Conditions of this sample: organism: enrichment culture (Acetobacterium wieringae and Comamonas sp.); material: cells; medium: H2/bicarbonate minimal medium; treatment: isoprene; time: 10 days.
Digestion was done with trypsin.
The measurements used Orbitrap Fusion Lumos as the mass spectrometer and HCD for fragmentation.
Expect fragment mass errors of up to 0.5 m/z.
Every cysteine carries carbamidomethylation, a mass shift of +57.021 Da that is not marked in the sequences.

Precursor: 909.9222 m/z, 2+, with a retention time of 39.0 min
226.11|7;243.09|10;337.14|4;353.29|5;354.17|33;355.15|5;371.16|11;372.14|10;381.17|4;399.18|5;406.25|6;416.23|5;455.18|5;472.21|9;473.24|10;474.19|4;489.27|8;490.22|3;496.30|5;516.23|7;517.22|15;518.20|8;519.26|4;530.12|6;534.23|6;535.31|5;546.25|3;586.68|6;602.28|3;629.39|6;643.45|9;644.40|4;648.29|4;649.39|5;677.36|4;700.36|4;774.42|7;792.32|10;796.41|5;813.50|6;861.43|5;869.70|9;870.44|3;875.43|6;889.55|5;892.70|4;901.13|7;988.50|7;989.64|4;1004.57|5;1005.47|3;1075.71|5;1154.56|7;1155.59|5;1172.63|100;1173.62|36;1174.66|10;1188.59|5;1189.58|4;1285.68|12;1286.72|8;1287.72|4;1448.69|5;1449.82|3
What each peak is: 226.11 [b2-NH3], 243.09 [b2], 353.29 [b3-H2O], 354.17 [b3-NH3], 355.15 [b3-NH3 isotope], 371.16 [b3], 381.17 [y3], 496.30 [y4], 516.23 [b4-H2O], 517.22 [b4-NH3], 534.23 [b4], 629.39 [b5-H2O], 643.45 [y5], 644.40 [y5 isotope], 774.42 [y6], 875.43 [y7], 901.13 [p-H2O^2], 1004.57 [y8], 1005.47 [y8 isotope], 1075.71 [y9], 1154.56 [y10-H2O], 1172.63 [y10], 1173.62 [y10 isotope], 1285.68 [y11], 1286.72 [y11 isotope], 1448.69 [y12], 1449.82 [y12 isotope]
Interpretation: QNQYIPAETMFDSFK
Est. probability: 99%
Alternative assignments: none close
Monoisotopic mass: 1817.8294 Da
Precursor mass error: +0.2 ppm
Intensity explained: 62%
Backbone bonds with an ion: 11 of 14
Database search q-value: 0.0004
Order not fixed by the main ion series: Q1-N2, S13-K15